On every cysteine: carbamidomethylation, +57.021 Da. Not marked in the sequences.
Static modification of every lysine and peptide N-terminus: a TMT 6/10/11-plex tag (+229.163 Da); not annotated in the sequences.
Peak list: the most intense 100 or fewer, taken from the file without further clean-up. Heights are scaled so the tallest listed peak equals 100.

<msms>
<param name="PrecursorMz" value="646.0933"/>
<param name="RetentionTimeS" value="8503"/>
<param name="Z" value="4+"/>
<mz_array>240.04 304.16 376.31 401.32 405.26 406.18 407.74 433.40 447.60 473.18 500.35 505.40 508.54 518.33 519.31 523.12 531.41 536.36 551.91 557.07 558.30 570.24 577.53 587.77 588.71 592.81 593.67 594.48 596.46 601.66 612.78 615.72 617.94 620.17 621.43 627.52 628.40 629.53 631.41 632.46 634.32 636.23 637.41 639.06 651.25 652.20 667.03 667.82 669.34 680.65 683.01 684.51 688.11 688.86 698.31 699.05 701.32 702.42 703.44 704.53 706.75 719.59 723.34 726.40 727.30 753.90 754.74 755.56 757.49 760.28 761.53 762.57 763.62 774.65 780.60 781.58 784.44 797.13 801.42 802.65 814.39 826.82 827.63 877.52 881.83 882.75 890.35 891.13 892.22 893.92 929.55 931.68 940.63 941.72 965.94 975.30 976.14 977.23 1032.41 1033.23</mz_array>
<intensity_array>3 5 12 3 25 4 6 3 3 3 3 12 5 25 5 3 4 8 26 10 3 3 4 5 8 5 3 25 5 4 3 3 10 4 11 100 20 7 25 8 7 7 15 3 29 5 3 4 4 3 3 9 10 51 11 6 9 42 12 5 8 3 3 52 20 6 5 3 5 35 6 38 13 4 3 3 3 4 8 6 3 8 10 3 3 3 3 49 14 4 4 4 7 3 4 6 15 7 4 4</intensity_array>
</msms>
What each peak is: y2+ (304.16) | y3+ (405.26) | y4+ (518.33) | y5+ (631.41) | y6+ (702.42) | y7+ (801.42) | y8+ (929.55) | b4+ (627.52) | b10++ (698.31) | b11++ (762.57) | b13++ (891.13) | b15++ (976.14) | y4-H2O+ (500.35) | y3+ isotope (406.18) | y4+ isotope (519.31) | b4+ isotope (628.40) | y5+ isotope (632.46) | y6+ isotope (703.44)
Call: NAVLEHMEELQEQVALLTER, probability 99%
Modifications: only the fixed ones | Theoretical neutral mass: 2580.3420 Da | Error: +0.8 ppm | Matched intensity: 38% | Backbone bonds with an ion: 10 of 19 | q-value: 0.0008 | Taxon: Homo sapiens | Residues whose order the peaks leave open: N1-L4, E5-L10, E19-R20

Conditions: The sample was taken from Homo sapiens. The digestion used trypsin. Instrument: Orbitrap Fusion (fragmentation by CID). The fragment scans are low resolution (about ±0.5 m/z).